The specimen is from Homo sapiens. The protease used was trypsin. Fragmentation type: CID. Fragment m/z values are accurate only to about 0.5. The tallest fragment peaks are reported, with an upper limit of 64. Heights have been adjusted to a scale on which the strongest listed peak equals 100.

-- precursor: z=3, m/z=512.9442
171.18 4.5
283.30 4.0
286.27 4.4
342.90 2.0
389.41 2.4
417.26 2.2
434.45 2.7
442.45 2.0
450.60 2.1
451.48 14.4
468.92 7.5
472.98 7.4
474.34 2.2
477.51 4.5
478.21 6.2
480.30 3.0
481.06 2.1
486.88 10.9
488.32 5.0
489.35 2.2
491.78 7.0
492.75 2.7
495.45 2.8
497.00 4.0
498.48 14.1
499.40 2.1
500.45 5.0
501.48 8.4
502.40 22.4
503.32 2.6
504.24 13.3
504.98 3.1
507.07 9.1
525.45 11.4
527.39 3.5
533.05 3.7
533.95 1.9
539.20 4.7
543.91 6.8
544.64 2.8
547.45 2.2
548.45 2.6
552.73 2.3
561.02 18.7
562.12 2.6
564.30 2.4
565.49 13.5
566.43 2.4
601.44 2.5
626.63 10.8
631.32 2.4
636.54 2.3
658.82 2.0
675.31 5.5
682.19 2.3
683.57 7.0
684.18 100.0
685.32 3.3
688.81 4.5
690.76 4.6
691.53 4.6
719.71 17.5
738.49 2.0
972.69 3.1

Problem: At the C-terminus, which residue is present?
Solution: The residue is lysine (K).

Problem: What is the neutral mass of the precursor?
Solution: M = (m/z − 1.00728) × 3 = 1535.811 Da.

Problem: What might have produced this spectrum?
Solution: VADMALHYANK(+304.21)
Confidence: 99%

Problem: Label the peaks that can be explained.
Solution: 565.49 -> y2+, 636.54 -> y3+, 468.92 -> y5++, 525.45 -> y6++, 561.02 -> y7++, 626.63 -> y8++, 684.18 -> y9++, 719.71 -> y10++, 171.18 -> b2+, 286.27 -> b3+, 417.26 -> b4+, 488.32 -> b5+, 601.44 -> b6+, 738.49 -> b7+, 972.69 -> b9+, 486.88 -> b9++, 543.91 -> b10++, 547.45 -> y2-H2O+, 451.48 -> y1+ or b8++, 507.07 -> precursor-H2O+++, 489.35 -> b5+ isotope, 566.43 -> y2+ isotope